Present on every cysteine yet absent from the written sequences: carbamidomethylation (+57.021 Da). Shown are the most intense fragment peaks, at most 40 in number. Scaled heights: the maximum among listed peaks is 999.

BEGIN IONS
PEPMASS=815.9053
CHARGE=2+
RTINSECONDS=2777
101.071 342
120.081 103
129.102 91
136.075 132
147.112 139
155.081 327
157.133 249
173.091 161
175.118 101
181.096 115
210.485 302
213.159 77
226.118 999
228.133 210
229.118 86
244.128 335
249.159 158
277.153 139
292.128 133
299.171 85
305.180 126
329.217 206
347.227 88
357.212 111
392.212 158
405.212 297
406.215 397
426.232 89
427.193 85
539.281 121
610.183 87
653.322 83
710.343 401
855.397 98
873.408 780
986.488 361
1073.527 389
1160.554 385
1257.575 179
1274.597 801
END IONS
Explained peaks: b(3)-H2O (226.118); y(12) (1274.597); y(8) (873.408); y(7) (710.343); y(10) (1073.527); y(11) (1160.554); y(9) (986.488); b(3) (244.128); b(2)-H2O (155.081); int(IN) (228.133); a(4) (329.217); y(12)-NH3 (1257.575); b(2) (173.091); int(IY-CO) (249.159); y(4) (392.212); int(IY) (277.153); y(1) (147.112); int(FSG) (292.128); imm(Y) (136.075); y(3) (305.180); y(5) (539.281); b(4) (357.212); imm(F) (120.081); y(8)-H2O (855.397); y(1)-H2O (129.102); int(AIN) (299.171); y(6) (653.322)
First choice: ATAINSSIYGNFSGTK (confidence 0.99)
Elemental formula: C71H111N19O25
Monoisotopic mass: 1629.7999 Da
Intensity explained: 76%
Cleavages seen: 13 of 15
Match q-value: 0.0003
Observed mass: 1629.796 Da

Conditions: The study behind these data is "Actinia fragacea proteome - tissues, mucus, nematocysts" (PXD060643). The material is from Actinia fragacea. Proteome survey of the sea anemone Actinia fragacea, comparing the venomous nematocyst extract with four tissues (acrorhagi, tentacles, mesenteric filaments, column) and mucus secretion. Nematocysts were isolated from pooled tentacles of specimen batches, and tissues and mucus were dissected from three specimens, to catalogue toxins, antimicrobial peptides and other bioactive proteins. Recorded for this sample: material: nematocysts; extract: SDT buffer protein extract, trypsin digest. The proteins underwent trypsin digestion. Data were collected on Q Exactive HF.